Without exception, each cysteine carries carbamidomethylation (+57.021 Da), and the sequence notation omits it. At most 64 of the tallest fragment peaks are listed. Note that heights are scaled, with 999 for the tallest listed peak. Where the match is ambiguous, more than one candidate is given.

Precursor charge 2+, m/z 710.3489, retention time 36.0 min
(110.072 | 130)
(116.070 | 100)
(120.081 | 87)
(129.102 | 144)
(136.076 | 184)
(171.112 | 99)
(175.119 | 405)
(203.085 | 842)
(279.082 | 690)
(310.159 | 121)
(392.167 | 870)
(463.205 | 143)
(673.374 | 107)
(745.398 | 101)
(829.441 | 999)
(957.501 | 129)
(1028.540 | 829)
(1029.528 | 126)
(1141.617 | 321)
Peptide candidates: {"M[Oxidation]MIAQPLEVTDR": 0.70, "MM[Oxidation]IAQPLEVTDR": 0.30}
Same sequence; the site is what is uncertain.
Protein: Small ribosomal subunit protein uS9 (rpsI, B8H554)
Residues: 73-84
Taxon: Caulobacter vibrioides
Fragment matches (top candidate): 175.119 y1 +R; 829.441 y7; 957.501 y8 +Q; 1028.540 y9 +A; 1141.617 y10 +I; 279.082 b2 +M[Oxidation]M; 392.167 b3 +I; 463.205 b4 +A

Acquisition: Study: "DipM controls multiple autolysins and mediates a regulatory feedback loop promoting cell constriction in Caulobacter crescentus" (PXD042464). The biological material was derived from Caulobacter vibrioides. Sample details: strain: NA1000 derivative; material: cells; extract: anti-FLAG co-immunoprecipitation after formaldehyde crosslinking. Cleavage enzyme: trypsin. MS/MS on Q Exactive Plus, fragmentation by HCD.